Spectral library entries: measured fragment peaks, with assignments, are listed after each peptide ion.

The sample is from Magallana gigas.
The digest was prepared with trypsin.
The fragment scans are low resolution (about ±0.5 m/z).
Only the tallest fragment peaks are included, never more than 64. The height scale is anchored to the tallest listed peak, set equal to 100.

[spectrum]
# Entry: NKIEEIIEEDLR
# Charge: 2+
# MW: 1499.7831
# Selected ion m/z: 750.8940
        M/Z rel_int (%)       label
      276.2          18
      288.3          22          y2
      356.3          12          b3
      363.3          10
      470.4          66
      471.3          16
      485.3           6          b4
      532.3           7          y4
      570.0          12
      583.4           7
      604.6          43
      613.6          38
      614.4           7
      661.3          14          y5
      693.9           7       y11++
      694.6           7
      716.3          16
      719.6           7
      724.7          10
      727.5          14          b6
      728.5           6  b6 isotope
      730.5           7
      731.6           7
      732.6           7
      733.6          46
      734.4           8
      738.2           7
      739.2           7
      742.2         100 precursor-H2O++
      743.2          21
      773.0           6
      774.4          23          y6
      775.5          11  y6 isotope
      792.3           6
      811.4          11
      812.7           7
      840.5           9          b7
      855.6           7
      887.4          16          y7
      888.5           8  y7 isotope
      925.0          43
      930.7           7
      931.6           7
      969.5           8          b8
      970.6           6  b8 isotope
      996.4           5
      999.6           7      y8-NH3
     1013.4          12
     1014.5          12
     1016.5          14          y8
     1017.5          10  y8 isotope
     1031.5          43
     1032.4          19
     1138.6          45
     1139.6          27
     1145.5          41          y9
     1146.6          22  y9 isotope
     1213.5          27         b10
     1214.6          14 b10 isotope
     1225.7          57
     1226.7          39
     1258.6          30         y10
     1259.6          17 y10 isotope
     1354.6           6
Certainty: 0.90

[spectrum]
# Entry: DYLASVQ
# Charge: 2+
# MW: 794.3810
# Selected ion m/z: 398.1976
        M/Z rel_int (%)       label
      130.1           7      y1-NH3
      147.1          31          y1
      171.3           5
      215.2           4
      229.2           6
      232.2           9
      246.2          27          y2
      251.2          22          a2
      259.4           4
      274.2           3
      279.2          52          b2
      285.3           4
      286.3           5
      294.4           5
      302.9          11
      312.5           5
      331.4          13
      333.3          39          y3
      338.0           4
      341.2           4
      347.3           6
      349.3           4
      364.3           6          a3
      370.4           4
      374.3           5      b3-H2O
      379.4           8
      380.4          16
      381.3           5
      385.5           5
      386.3          11      y4-H2O
      388.7          18
      389.4         100 precursor-H2O++
      390.3           6
      391.8          61
      404.3          14          y4
      407.5           4
      410.6           4
      416.7           5
      417.4           5
      421.9          10
      431.0          13
      445.2           5      b4-H2O
      456.4           8
      463.3          46          b4
      471.4           7
      474.4           4
      480.4          17
      481.5           8
      482.5           5
      508.4           4
      510.4           4
      517.3          63          y5
      518.4           5  y5 isotope
      522.2          13
      532.1           7
      550.3          20          b5
      560.3           6
      581.3           9
      587.3           8
      604.4           3
      623.4          10
      624.4           8
      631.3          54      b6-H2O
      649.4          29          b6
Certainty: 0.99

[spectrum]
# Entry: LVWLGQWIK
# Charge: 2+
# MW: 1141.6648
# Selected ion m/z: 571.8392
        M/Z rel_int (%)       label
      185.1           9          a2
      213.2          13          b2
      300.3           4
      354.3           2
      399.3          21          b3
      400.3           4  b3 isotope
      446.4           5          y3
      447.4           5
      457.4           6
      466.0         100        y7++
      466.9           6
      472.9           3
      484.4          12          a4
      485.5           4
      504.7           3
      512.3          38          b4
      513.3          10  b4 isotope
      515.4           4
      537.2           3
      540.4           3
      541.4           4
      542.5           3
      544.4           4
      549.4           3
      551.1           6
      552.0           5
      554.3          10
      555.3           5
      556.5           6
      557.3           5
      559.9           7
      561.1           5
      563.0          23 precursor-H2O++
      564.0           7
      631.4          74          y5
      632.4          26  y5 isotope
      633.4           3
      652.7           3
      665.5          10
      673.5           3
      680.7           2
      695.7           3
      697.4           5          b6
      708.4           3
      718.4           4
      719.6           6
      726.3           4
      726.9           3
      735.0           5
      740.2           4
      744.5          24          y6
      745.5           9  y6 isotope
      757.7           3
      765.6          13
      766.4           2
      776.5           4
      792.1           3
      826.7           3
      883.6           4          b7
      930.5          84          y7
      931.5          45  y7 isotope
      932.6           8
      996.5          15          b8
      997.6           9  b8 isotope
Certainty: 0.99

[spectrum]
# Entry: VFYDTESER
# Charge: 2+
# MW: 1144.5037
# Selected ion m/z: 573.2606
        M/Z rel_int (%)       label
      219.2          21          a2
      247.2          23          b2
      296.2          11
      314.3          16
      385.3           6
      386.4           6
      391.3           8          y3
      410.4           7          b3
      427.3          10
      428.3           5
      450.4           6        y7++
      458.6           6
      484.3          21
      487.4           6
      488.3          31
      490.7           9
      506.7           9
      515.6           7
      520.3           9          y4
      523.5          10
      525.1           7          b4
      527.4           6
      528.5           6
      529.3           7
      537.1          10
      538.1          12
      540.7           6
      545.4           5
      546.3           9
      546.9          14
      549.2           6
      551.9          17
      554.6          16
      555.5          41
      556.3          11
      557.3           5
      560.7          18
      561.5          12
      563.7          43
      564.4          67 precursor-H2O++
      566.7          23
      598.4           6          a5
      621.4          10          y5
      626.4           5          b5
      657.4           5
      659.5           6
      662.2           9
      695.3           6
      697.4           5
      698.4           9
      699.5          15
      700.5          17
      701.5           7
      702.9           6
      729.6           5
      730.5           6
      734.6           5
      736.2          38          y6
      737.2          15  y6 isotope
      755.4           5          b6
      814.6           7
      899.4         100          y7
      900.4          26  y7 isotope
     1046.5           6          y8
Certainty: 0.99